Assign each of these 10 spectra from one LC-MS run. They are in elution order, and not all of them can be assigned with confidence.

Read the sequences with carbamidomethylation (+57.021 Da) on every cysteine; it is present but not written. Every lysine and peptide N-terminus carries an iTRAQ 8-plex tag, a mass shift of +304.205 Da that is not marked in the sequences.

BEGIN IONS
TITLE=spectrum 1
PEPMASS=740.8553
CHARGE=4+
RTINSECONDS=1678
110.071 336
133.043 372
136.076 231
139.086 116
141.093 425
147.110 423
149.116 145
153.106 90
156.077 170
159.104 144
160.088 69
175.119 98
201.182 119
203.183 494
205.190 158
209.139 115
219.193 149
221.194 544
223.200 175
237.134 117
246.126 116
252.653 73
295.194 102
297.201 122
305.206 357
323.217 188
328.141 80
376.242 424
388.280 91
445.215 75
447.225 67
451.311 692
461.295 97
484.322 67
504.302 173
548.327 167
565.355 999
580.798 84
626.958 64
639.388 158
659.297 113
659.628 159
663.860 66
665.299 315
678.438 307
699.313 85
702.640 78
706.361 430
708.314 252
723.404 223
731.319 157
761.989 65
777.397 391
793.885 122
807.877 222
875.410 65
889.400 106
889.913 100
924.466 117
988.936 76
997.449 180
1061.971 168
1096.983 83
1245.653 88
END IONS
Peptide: AQSDAFSNTHNHYTDECLNK [confident, 99%]
Theoretical neutral mass: 2959.3980 Da; Share of listed intensity explained: 48%; Observed mass: 2959.392 Da
Interpreted peaks:
ion	m/z
y2	565.355
y1	451.311
b4	706.361
b1	376.242
b5	777.397
immonium C(cam)	133.043
immonium H	110.071
b15(3+)	665.299
y3	678.438
b16(3+)	708.314
immonium Y	136.076
b12(2+)	807.877
b15(2+)	997.449
b2	504.302
b16(2+)	1061.971
y2-17	548.327
b6	924.466
b13(2+)	889.400
b15-17(2+)	988.936
b14(3+)	626.958

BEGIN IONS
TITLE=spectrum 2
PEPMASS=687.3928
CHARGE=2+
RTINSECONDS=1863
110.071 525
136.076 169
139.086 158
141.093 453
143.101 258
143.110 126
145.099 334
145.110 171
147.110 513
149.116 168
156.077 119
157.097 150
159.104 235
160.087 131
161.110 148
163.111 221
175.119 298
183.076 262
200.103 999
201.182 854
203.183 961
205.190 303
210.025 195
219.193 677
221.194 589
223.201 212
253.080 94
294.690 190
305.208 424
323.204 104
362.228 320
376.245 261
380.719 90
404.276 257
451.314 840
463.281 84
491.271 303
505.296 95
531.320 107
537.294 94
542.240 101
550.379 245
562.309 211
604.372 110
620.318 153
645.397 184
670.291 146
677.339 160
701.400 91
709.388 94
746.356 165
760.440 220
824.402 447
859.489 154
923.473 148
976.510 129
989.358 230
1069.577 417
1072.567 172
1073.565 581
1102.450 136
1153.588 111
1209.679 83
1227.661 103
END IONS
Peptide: GEAFDVK [confident, 99%]
Theoretical neutral mass: 1372.7812 Da; Share of listed intensity explained: 18%; Observed mass: 1372.771 Da
Interpreted peaks:
ion	m/z
y1	451.314
b5	824.402
cleaved tag	305.208
b1	362.228
b2	491.271
y2	550.379
b3	562.309
b6	923.473
b4	709.388
a2	463.281

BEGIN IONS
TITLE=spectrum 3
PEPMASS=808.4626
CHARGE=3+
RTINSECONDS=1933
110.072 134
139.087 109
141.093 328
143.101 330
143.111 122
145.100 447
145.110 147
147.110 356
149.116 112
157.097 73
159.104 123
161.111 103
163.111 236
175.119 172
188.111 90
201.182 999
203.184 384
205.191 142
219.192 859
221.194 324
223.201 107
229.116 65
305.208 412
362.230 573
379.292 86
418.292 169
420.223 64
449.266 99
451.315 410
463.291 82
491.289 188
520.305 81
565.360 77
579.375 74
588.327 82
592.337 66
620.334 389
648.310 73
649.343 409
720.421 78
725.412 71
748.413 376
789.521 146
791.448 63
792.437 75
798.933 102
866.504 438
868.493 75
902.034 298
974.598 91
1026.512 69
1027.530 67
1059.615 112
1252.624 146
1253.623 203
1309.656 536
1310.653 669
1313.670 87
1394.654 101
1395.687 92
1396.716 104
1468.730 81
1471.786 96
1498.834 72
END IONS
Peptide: WEPPKSDGGAPIQK as its M+1 isotope [leaning, 75%]
Observed mass: 2422.366 Da (M+1 peak)
Interpreted peaks:
ion	m/z
y1	451.315
b2	620.334
y12(2+)	902.034
b1	491.289
y4	789.521
y7	974.598
a1	463.291
y2	579.375
a2	592.337

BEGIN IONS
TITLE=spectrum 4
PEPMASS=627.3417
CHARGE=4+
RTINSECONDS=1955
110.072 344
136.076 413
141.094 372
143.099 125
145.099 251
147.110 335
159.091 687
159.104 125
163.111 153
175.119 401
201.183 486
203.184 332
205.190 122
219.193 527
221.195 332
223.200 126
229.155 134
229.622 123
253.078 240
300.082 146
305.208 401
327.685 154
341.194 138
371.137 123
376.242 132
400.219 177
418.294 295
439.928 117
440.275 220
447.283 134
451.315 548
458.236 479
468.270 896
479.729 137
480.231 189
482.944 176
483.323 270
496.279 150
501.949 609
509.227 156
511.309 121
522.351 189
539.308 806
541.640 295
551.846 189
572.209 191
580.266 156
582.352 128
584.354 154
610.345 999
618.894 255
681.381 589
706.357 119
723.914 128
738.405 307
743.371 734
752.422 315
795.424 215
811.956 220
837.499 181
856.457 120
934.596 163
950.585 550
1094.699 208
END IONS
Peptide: KIDHSQEGFIN(deam)GLPADR [doubtful, 30%]
Observed mass: 2505.338 Da
Interpreted peaks:
ion	m/z
y7	743.371
b8(3+)	501.949
y4	458.236
y1	175.119
immonium H	110.072
b8(2+)	752.422
b3(2+)	483.323
b4(2+)	551.846
b7(3+)	482.944
b7(2+)	723.914
y4(2+)	229.622
y8	856.457
b6(3+)	439.928

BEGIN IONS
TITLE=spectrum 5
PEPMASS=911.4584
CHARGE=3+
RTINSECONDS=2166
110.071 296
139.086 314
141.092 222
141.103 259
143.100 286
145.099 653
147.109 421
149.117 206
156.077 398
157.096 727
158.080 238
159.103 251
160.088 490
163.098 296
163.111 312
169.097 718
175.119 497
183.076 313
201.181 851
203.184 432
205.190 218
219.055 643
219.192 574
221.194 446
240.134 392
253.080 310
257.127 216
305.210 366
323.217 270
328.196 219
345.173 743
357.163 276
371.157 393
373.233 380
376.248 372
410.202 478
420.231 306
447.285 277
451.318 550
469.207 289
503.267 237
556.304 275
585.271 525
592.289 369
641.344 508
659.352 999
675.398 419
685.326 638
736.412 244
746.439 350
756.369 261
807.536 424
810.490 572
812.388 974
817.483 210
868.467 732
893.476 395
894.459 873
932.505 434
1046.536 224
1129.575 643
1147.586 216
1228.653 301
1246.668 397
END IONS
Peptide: AALDAAN(deam)GGTVPASTTPGTDVSQPAAS [fairly confident, 90%]
Theoretical neutral mass: 2731.3455 Da; Share of listed intensity explained: 18%; Observed mass: 2731.353 Da
Interpreted peaks:
ion	m/z
y4	345.173
b10-18	1129.575
b7	932.505
b4	675.398
b11	1246.668
b1	376.248
cleaved tag	305.210
b5	746.439
b11-18	1228.653
b2	447.285
b9	1046.536
b10	1147.586
b6	817.483

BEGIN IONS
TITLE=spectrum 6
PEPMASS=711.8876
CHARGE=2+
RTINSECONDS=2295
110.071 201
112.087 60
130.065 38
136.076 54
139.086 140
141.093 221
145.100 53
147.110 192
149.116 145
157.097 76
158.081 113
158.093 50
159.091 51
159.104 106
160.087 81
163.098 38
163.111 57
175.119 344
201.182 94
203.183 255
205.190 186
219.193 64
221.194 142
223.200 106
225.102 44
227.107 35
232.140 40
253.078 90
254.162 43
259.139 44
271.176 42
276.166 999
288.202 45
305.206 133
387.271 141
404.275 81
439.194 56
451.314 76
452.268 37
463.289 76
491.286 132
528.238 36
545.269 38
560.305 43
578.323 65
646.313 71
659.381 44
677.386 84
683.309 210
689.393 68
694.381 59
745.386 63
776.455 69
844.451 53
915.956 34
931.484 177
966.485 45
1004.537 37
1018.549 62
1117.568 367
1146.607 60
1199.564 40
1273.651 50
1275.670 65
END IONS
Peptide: WSVVTGPDTR as its M+1 isotope [confident, 99%]
Theoretical neutral mass: 1420.7617 Da; Share of listed intensity explained: 36%; Observed mass: 1421.761 Da (M+1 peak)
Interpreted peaks:
ion	m/z
y2	276.166
y1	175.119
y9	931.484
b1	491.286
b3	677.386
y6	646.313
b4	776.455
b2	578.323
y7	745.386
b8	1146.607
immonium R-17	112.087
y8	844.451
immonium W	159.091
y1-17	158.093
y2-17	259.139
b3-18	659.381
y5	545.269
y5-17	528.238

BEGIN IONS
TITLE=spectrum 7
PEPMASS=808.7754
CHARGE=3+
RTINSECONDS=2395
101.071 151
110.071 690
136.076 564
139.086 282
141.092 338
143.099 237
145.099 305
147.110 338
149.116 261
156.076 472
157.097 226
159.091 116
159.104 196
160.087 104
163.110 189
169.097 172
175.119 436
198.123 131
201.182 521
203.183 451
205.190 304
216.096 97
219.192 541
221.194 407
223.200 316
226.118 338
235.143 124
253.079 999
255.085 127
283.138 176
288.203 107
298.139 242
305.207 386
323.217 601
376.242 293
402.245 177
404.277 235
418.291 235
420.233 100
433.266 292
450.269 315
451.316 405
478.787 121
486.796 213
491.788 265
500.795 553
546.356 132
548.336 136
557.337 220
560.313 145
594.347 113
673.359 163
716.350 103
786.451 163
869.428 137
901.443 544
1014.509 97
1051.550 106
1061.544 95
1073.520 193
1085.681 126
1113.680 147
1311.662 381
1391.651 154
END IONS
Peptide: RPAGVNTLPAELPEDLQGSR [leaning, 80%]
Observed mass: 2423.304 Da
Interpreted peaks:
ion	m/z
b7(2+)	500.795
y8	901.443
y1	175.119
y12	1311.662
b6(2+)	450.269
b7-18(2+)	491.788
b8(2+)	557.337
immonium Q	101.071
b8	1113.680
y5	560.313
b8-18(2+)	548.336
y3(2+)	160.087
y9	1014.509

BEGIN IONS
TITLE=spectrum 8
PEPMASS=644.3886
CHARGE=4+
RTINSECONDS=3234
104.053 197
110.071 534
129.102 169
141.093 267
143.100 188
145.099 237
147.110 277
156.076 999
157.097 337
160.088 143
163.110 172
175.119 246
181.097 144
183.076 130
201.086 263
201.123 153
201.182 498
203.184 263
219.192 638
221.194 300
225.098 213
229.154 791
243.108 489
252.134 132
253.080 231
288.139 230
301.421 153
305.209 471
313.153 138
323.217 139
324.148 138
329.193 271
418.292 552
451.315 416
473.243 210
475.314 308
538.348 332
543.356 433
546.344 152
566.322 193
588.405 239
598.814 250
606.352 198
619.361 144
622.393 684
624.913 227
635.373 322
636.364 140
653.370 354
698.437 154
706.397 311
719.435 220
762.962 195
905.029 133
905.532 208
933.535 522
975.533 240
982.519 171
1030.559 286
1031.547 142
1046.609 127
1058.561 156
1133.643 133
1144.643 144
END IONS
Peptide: LGILDKFELGNIDSK [confident, 99%]
Theoretical neutral mass: 2573.5197 Da; Share of listed intensity explained: 22%; Observed mass: 2573.525 Da
Interpreted peaks:
ion	m/z
b1	418.292
cleaved tag	305.209
y1	451.315
y3	653.370
y2	538.348
y3-18	635.373
b2	475.314
b3	588.405
b6(2+)	624.913
b11(2+)+i	905.532
b8(2+)	762.962
b7(2+)	698.437
b11(2+)	905.029

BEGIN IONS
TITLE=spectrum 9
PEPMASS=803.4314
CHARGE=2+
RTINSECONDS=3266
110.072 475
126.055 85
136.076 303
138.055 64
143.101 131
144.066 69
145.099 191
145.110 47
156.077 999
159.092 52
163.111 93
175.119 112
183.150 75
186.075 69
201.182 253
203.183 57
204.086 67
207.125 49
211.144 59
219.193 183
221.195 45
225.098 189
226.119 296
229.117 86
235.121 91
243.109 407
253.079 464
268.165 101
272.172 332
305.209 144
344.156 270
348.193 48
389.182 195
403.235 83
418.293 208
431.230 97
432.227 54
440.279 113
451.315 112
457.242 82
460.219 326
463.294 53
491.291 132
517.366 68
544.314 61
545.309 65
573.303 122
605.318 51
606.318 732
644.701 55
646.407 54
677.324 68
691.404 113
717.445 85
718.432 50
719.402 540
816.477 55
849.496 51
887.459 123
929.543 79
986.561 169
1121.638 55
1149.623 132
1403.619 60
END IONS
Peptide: WDIPIGYITSH [confident, 99%]
Theoretical neutral mass: 1604.8505 Da; Share of listed intensity explained: 53%; Observed mass: 1604.848 Da
Interpreted peaks:
ion	m/z
y1	156.077
b2	606.318
b3	719.402
immonium H	110.072
y2	243.109
immonium Y	136.076
y3	344.156
y2-18	225.098
b6	986.561
b1	491.291
b7	1149.623
y8	887.459
a3	691.404
internal PIG	268.165
internal PIGY	431.230
internal DI	229.117
y4	457.242
b5	929.543
internal IP-28	183.150
y6	677.324
internal PIGYI	544.314
internal IP	211.144
a1	463.294
immonium W	159.092

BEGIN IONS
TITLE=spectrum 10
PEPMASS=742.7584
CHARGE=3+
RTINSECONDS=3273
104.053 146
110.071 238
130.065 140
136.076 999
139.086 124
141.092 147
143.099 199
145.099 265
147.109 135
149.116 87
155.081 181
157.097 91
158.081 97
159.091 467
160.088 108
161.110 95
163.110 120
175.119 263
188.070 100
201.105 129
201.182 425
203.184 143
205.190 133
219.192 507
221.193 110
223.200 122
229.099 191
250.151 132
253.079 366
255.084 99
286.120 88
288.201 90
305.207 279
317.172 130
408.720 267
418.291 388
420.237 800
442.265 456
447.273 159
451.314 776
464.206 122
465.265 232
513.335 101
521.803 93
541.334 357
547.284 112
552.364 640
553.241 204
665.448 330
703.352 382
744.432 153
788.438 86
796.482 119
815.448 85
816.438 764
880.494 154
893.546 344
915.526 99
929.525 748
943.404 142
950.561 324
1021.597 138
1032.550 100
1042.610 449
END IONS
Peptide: DPEGLLLYAGPMLTK [confident, 99%]
Theoretical neutral mass: 2225.2591 Da; Share of listed intensity explained: 48%; Observed mass: 2225.253 Da
Interpreted peaks:
ion	m/z
immonium Y	136.076
b1	420.237
y1	451.314
b5	816.438
b6	929.525
y2	552.364
b7	1042.610
b4	703.352
y5	893.546
y3	665.448
y6	950.561
internal PM	229.099
internal GP	155.081
y5(2+)	447.273
immonium M	104.053
y7	1021.597
internal PM-28	201.105
y4	796.482
internal GPM	286.120
a5	788.438

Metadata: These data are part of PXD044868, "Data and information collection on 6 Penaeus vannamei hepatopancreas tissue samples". Biological source: Penaeus vannamei. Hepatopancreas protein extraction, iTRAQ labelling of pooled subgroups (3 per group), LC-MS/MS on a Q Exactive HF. Proteins were digested with trypsin. The spectra were recorded on Q Exactive HF.